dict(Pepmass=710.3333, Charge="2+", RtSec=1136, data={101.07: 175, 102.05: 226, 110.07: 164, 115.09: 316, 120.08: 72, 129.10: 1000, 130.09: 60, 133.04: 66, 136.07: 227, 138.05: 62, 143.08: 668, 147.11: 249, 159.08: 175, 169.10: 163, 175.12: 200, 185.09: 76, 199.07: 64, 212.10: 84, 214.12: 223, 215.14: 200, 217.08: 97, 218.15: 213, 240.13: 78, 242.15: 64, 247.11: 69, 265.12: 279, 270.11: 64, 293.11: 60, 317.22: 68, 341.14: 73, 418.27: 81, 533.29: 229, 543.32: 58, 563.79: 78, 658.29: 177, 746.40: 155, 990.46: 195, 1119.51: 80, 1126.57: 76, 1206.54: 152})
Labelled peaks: y(1) = 147.11; y(2) = 218.15; y(3) = 317.22; y(4) = 418.27; y(5) = 533.29; y(7) = 746.40; y(9) = 990.46; y(10) = 1119.51; y(11) = 1206.54; b(2) = 143.08; b(3) = 214.12; y(1)-H2O = 129.10; y(1)-NH3 = 130.09; a(2) = 115.09; Imm-E = 102.05
Best hit: AAASEDENVDTVAK, confident, 99%
Formula: C57H94N16O26; Monoisotopic mass: 1418.6525 Da; Precursor mass error: -0.3 ppm; Explained intensity: 57%; Backbone bonds with an ion: 10 of 13; Neutral mass: 1418.652 Da

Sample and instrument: The sample was prepared from Phaeodactylum tricornutum. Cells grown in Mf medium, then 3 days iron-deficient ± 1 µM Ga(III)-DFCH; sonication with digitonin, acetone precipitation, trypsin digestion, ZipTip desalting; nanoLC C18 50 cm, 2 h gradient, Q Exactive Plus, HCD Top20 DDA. Peptides were generated by digestion with trypsin. The peptides were measured on Q Exactive Plus.